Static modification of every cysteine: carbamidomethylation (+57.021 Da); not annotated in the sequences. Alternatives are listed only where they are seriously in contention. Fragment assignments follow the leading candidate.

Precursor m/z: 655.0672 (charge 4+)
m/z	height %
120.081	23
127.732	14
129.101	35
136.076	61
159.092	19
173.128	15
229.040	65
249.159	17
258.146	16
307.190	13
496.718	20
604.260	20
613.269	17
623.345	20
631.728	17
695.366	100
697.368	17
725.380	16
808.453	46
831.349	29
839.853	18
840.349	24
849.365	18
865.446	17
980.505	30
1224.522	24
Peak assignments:
695.366: y7
808.453: y8 +L
697.368: y14^2
496.718: b8^2
1224.522: b10 +TM
129.101: y1-H2O
839.853: b15-H2O^2
840.349: b15-NH3^2
120.081: imm. F
Proposed peptide: ECPSRPHQTMPNSSSLLGSLFGSK
Probability correct: 0.60
Precursor neutral mass: 2616.240 Da

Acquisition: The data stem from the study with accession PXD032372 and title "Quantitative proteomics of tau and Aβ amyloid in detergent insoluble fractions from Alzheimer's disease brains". Species of origin: Homo sapiens. Sample conditions: material: frontal cortex; clinical group: Alzheimer's disease. The enzyme used for digestion was trypsin. Instrument: Orbitrap Eclipse, HCD.